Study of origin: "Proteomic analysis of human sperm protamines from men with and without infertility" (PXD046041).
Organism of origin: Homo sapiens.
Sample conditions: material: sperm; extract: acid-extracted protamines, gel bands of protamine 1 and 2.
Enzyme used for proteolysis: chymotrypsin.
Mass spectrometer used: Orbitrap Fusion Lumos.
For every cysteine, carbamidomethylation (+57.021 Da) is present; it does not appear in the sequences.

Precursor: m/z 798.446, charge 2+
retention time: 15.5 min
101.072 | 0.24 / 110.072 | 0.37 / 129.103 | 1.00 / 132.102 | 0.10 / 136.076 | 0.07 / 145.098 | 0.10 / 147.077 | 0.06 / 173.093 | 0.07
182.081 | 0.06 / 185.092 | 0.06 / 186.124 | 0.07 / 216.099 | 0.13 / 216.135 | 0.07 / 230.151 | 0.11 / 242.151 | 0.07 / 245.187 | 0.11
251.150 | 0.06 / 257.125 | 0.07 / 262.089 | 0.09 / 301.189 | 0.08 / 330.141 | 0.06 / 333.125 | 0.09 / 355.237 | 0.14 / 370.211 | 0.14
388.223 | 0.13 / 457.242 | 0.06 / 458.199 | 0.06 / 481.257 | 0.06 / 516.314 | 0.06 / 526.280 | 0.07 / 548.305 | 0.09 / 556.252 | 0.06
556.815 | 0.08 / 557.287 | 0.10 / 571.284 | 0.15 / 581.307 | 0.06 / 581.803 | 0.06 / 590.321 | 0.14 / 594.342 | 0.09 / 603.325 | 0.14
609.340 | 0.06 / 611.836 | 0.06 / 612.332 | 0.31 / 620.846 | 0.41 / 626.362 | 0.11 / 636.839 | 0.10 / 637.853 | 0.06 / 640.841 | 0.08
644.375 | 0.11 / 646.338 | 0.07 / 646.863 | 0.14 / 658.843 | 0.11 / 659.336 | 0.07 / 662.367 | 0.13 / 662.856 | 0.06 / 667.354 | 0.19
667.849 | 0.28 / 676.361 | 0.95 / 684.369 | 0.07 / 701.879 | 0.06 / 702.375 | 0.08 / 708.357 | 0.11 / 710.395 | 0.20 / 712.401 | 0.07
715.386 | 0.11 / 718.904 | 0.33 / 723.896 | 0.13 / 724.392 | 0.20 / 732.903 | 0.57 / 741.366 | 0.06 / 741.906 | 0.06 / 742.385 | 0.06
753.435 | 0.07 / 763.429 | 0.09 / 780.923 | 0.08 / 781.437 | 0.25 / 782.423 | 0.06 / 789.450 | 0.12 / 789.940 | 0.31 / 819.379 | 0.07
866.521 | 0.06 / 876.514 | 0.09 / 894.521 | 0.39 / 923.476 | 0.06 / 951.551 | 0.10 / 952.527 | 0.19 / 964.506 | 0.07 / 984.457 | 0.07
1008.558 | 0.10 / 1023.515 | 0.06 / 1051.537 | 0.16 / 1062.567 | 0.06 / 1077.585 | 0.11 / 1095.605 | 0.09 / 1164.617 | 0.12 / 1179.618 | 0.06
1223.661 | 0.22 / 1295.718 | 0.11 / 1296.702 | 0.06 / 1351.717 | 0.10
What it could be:
1. ATKSKQHLGGSQQLL - 0.99
Formula: C68H118N22O22 | Calculated monoisotopic mass: 1594.8791 Da | Bonds covered: 13 of 14 | Protein's organism: Homo sapiens | Measured neutral mass: 1594.877 Da | Termini: one end was not made by the enzyme
Peak assignments: {"676.361": "b13²⁺", "732.903": "b14²⁺", "894.521": "b8", "110.072": "immonium H", "612.332": "b12²⁺", "789.940": "precursor-NH3²⁺", "667.849": "b13-NH3²⁺", "781.437": "b7", "101.072": "immonium Q", "1223.661": "b12", "724.392": "b14-NH3²⁺", "667.354": "b13-H2O²⁺", "952.527": "y9", "603.325": "b12-H2O²⁺", "355.237": "y3-H2O", "370.211": "b4-H2O", "216.099": "int. SQ", "388.223": "b4", "723.896": "b14-H2O²⁺", "789.450": "precursor-H2O²⁺", "230.151": "int. TK", "1295.718": "y12", "626.362": "b6-H2O", "1077.585": "b11-H2O", "245.187": "y2", "644.375": "b6", "951.551": "b9", "132.102": "y1", "1351.717": "b13", "1008.558": "b10", "145.098": "a2", "1095.605": "b11", "548.305": "b11²⁺", "876.514": "b8-H2O", "763.429": "b7-H2O", "702.375": "y7", "301.189": "b3", "684.369": "y7-H2O", "257.125": "int. QQ", "712.401": "y13²⁺", "216.135": "int. KS", "173.093": "b2", "242.151": "int. QL", "753.435": "a7", "1062.567": "y10-H2O", "1296.702": "y12 isotope", "330.141": "int. GGSQ", "481.257": "int. SKQH", "516.314": "b5", "866.521": "a8", "251.150": "int. HL", "457.242": "int. SQQL"}